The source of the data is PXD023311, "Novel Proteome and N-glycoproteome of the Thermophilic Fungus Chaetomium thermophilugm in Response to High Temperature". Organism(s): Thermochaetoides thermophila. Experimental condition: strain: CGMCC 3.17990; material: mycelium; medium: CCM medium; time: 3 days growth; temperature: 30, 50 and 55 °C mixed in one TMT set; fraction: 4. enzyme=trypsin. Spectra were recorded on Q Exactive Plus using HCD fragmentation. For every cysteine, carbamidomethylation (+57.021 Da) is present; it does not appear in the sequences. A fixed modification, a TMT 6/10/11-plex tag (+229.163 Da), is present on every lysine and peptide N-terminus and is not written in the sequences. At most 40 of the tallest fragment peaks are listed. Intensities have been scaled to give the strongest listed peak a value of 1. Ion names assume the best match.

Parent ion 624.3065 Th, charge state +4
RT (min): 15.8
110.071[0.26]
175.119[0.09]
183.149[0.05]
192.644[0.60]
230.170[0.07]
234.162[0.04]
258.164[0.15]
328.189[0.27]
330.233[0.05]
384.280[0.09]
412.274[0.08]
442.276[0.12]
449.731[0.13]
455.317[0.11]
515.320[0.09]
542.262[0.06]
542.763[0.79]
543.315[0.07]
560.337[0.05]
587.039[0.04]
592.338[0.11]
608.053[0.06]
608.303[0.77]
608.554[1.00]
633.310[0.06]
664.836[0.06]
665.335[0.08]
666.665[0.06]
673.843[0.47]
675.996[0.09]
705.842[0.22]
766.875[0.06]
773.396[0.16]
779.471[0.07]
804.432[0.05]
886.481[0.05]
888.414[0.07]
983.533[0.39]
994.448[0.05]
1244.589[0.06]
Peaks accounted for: 175.119: y1; 230.170: whole tag; 328.189: b4++; 449.731: b6++; 542.763: b8++; 608.303: precursor-CH4SO++++; 608.554: precursor-CH4SO++++ 13C; 633.310: b15+++; 673.843: y11-CH4SO++; 675.996: b16+++; 705.842: y11++; 804.432: y7-CH4SO
Top hit: GRPDQDADQREESALQM(+15.99)FR
Assignment confidence: highly likely
PTMs: oxidation on M17
Elemental formula: C99[13C]4H165N32[15N]O37S
Calculated monoisotopic mass: 2493.1869 Da
Bonds covered: 6 of 18
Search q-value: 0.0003
Protein match: Actin-related protein 2/3 complex subunit (CTHT_0054040, G0SBL8)
Position in protein: 287-305
Neutral mass: 2493.197 Da